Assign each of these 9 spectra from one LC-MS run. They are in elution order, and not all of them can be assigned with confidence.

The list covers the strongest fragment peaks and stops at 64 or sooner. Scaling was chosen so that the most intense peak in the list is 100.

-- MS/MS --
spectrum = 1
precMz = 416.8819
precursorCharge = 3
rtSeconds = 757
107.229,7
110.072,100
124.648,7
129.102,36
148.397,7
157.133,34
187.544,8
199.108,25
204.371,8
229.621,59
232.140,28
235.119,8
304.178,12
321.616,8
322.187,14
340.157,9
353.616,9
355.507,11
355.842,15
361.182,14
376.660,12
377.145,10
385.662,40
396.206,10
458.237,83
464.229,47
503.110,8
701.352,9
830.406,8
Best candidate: ALHPEKDPEGR
Conf.: confident, 99%
Protein: Brevican core protein (BCAN, A0A5F7ZET1)
Location: 913-923
Matched peaks: y(2) (232.140) | y(3) (361.182) | y(4) (458.237) | y(4)++ (229.621) | y(6) (701.352) | y(7) (830.406) | y(8)++ (464.229) | y(9)+++ (355.507) | b(3) (322.187) | b(7)++ (396.206) | b(3)-H2O (304.178) | a(2) (157.133) | internal HP (235.119) | imm H (110.072)

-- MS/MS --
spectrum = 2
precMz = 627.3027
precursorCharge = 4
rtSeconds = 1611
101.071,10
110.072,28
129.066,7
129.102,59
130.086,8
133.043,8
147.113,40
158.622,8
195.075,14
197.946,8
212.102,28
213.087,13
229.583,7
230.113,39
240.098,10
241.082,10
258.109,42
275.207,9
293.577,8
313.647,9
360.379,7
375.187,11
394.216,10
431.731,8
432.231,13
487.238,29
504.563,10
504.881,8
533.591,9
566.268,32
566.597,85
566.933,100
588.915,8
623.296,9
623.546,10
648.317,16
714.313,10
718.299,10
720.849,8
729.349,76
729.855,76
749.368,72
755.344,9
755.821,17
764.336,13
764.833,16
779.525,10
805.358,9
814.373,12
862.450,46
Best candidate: QETENEKDRADQTVLTEDEKK
Conf.: probable, 90%
Matched peaks: y(1) (147.113) | y(2) (275.207) | y(5) (648.317) | y(6) (749.368) | y(6)++ (375.187) | y(7) (862.450) | y(7)++ (431.731) | b(2) (258.109) | y(1)-H2O (129.102) | y(1)-NH3 (130.086) | b(2)-H2O (240.098) | b(2)-NH3 (241.082) | b(13)-H2O++ (764.336) | b(13)-NH3++ (764.833) | a(1) (101.071) | a(2) (230.113)

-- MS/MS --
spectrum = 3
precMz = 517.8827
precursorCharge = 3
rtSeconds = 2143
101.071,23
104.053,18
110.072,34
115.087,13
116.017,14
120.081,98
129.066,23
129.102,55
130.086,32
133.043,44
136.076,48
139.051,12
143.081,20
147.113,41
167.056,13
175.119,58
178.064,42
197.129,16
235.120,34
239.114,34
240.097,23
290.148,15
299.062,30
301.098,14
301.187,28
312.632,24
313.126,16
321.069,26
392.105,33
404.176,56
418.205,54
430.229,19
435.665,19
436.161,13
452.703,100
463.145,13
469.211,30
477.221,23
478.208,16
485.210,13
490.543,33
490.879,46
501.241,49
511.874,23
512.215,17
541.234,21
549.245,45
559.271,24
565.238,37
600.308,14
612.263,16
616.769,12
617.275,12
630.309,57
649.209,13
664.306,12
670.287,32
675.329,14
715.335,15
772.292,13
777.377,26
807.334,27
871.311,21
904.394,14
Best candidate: QQTHMM[+15.9949]DVM[+15.9949]QDR
Conf.: likely, 70%
Other possibilities: QQTHM[+15.9949]MDVM[+15.9949]QDR, unlikely, 20%
Protein: Clusterin (CLU, A0A5F7ZJ02)
Location: 208-219
Matched peaks (top candidate): y(1) (175.119) | y(2) (290.148) | y(3) (418.205) | y(4) (565.238) | y(5) (664.306) | y(4)-CH4SO (501.241) | y(5)-CH4SO (600.308) | y(6)-CH4SO (715.335) | b(2)-H2O (239.114) | b(2)-NH3 (240.097) | b(4)-H2O (477.221) | b(4)-NH3 (478.208) | b(7)-NH3 (871.311) | b(7)-H2O++ (435.665) | b(7)-NH3++ (436.161) | a(1) (101.071) | prec-H2O+++ (511.874) | prec-NH3+++ (512.215) | imm M (104.053) | imm H (110.072)

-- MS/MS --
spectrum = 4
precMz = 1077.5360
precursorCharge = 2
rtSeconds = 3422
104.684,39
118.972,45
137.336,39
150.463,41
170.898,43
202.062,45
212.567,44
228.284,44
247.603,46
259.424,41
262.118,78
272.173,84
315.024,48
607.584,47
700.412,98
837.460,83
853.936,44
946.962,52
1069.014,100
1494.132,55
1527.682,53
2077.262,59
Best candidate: FNWYVNGAEVHHAQTKPR
Conf.: probable, 90%
Matched peaks: y(2) (272.173) | y(6) (700.412) | y(7) (837.460) | y(15)++ (853.936) | y(16)++ (946.962) | b(2) (262.118) | prec-NH3++ (1069.014)

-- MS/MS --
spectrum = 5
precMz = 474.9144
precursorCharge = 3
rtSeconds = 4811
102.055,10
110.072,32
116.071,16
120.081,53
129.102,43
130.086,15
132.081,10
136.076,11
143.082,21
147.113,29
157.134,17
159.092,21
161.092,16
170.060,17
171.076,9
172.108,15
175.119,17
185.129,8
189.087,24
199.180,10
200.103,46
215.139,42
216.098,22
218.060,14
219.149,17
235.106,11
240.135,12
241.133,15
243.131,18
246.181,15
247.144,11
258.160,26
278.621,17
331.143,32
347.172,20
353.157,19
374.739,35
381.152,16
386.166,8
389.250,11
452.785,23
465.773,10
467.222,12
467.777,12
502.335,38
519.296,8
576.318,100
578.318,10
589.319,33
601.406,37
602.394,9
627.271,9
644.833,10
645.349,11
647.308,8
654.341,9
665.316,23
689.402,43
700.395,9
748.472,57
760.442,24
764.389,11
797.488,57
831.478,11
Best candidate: STSQSTAALGC[+57.0215]LVK
Conf.: confident, 99%
Matched peaks: y(1) (147.113) | y(2) (246.181) | y(4) (519.296) | y(5) (576.318) | y(6) (689.402) | y(7) (760.442) | y(8) (831.478) | b(2) (189.087) | y(1)-H2O (129.102) | y(1)-NH3 (130.086) | b(2)-H2O (171.076) | b(4)-H2O (386.166) | a(2) (161.092) | internal LGC[+57.0215] (331.143)

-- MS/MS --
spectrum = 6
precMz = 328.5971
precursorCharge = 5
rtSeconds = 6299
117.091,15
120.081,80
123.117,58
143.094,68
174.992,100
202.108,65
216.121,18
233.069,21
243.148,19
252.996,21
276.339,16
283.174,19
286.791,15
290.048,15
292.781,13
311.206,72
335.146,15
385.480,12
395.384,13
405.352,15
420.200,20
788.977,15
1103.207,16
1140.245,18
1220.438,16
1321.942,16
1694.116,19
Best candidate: unknown

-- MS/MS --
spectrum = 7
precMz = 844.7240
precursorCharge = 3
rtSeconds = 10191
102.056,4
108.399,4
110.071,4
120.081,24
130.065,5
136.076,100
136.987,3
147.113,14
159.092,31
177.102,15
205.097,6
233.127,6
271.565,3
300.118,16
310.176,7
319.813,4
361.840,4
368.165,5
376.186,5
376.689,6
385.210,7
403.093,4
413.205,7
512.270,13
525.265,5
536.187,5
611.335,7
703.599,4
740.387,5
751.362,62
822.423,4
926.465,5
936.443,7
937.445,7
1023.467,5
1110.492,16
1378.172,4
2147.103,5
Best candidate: GFYPSDIVVEWESSGQPENTYK
Conf.: probable, 90%
Matched peaks: y(1) (147.113) | y(2) (310.176) | y(4) (525.265) | y(6) (751.362) | y(6)++ (376.186) | y(8) (936.443) | y(9) (1023.467) | b(2) (205.097) | b(3) (368.165) | a(2) (177.102) | internal PSD (300.118) | internal PSDI (413.205) | internal PSDIV (512.270) | imm E (102.056) | imm F (120.081) | imm Y (136.076) | imm W (159.092) | y(8) isotope (937.445)

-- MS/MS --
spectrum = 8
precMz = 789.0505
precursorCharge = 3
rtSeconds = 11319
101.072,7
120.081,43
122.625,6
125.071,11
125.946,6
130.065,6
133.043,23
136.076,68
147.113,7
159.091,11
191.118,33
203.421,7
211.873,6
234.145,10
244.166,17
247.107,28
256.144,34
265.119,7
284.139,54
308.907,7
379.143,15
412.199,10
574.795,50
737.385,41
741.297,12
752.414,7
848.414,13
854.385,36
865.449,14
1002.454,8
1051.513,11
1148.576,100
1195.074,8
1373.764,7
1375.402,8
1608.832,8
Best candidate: AFC[+57.0215]SFQIYTVPWQGTMTLSK
Conf.: probable, 90%
Matched peaks: y(1) (147.113) | y(2) (234.145) | y(7) (737.385) | y(8) (865.449) | y(9) (1051.513) | y(10) (1148.576) | y(10)++ (574.795) | b(3) (379.143) | b(6) (741.297) | b(7) (854.385) | y(8)-NH3 (848.414) | a(2) (191.118) | internal YT-H2O (247.107) | internal PW-CO (256.144) | internal YT (265.119) | internal PW (284.139) | internal PWQ (412.199) | imm Q (101.072) | imm F (120.081) | imm C(cam) (133.043) | imm Y (136.076) | imm W (159.091)

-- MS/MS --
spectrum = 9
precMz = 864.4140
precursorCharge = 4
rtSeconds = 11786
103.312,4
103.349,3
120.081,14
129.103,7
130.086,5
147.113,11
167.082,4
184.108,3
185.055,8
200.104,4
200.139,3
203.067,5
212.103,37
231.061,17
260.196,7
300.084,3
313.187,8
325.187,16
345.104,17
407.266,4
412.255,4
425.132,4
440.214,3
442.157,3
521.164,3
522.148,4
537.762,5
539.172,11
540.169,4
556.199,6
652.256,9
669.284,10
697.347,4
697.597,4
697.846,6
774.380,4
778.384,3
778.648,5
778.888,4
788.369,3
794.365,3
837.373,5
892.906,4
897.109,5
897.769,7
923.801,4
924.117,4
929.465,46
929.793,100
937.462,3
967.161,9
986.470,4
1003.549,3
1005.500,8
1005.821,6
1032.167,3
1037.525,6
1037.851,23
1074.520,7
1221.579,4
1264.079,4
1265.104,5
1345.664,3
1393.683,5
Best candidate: DDNPNLPPLVRPEVDVMC[+57.0215]TAFHDNEATFLK
Conf.: probable, 90%
Matched peaks: y(1) (147.113) | y(2) (260.196) | y(3) (407.266) | y(8) (937.462) | y(9) (1074.520) | y(9)++ (537.762) | y(10) (1221.579) | y(12) (1393.683) | y(12)++ (697.347) | y(23)+++ (897.109) | y(24)+++ (929.465) | y(25)+++ (967.161) | y(27)+++ (1037.525) | b(2) (231.061) | b(3) (345.104) | b(4) (442.157) | b(5) (556.199) | b(6) (669.284) | y(1)-H2O (129.103) | y(1)-NH3 (130.086) | b(4)-NH3 (425.132) | b(5)-NH3 (539.172) | b(6)-NH3 (652.256) | a(2) (203.067) | internal PNL (325.187) | imm F (120.081) | y(12)++ isotope (697.846) | y(24)+++ isotope (929.793)

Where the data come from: The sample was prepared from Macaca mulatta. Conditions of this sample: material: cerebrospinal fluid. Proteins were subjected to digestion with trypsin. Precursors were fragmented using HCD; instrument: Q Exactive.